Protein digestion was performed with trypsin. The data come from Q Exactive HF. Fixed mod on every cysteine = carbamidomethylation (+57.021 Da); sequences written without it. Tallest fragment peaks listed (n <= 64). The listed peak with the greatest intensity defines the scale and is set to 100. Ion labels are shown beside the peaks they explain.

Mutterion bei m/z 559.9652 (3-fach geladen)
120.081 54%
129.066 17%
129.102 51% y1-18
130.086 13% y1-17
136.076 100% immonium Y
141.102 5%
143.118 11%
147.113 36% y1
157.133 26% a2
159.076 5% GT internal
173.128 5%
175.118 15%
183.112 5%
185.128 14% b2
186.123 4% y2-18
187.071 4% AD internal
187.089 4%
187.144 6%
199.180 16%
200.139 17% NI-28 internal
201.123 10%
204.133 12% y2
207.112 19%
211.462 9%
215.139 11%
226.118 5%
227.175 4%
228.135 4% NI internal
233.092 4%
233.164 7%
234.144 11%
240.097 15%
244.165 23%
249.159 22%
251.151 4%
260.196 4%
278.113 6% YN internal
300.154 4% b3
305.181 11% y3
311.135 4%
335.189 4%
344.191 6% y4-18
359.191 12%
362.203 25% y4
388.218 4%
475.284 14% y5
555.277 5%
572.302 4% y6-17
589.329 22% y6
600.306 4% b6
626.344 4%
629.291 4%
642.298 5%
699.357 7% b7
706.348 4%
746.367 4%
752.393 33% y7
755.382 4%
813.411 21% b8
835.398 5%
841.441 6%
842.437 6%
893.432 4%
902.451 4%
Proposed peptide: LADKDGVNIYNLGTGK - 0.99
Formula: C73H120N20O25
Bond coverage: 12 of 15
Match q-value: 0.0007
Measured neutral mass: 1676.874 Da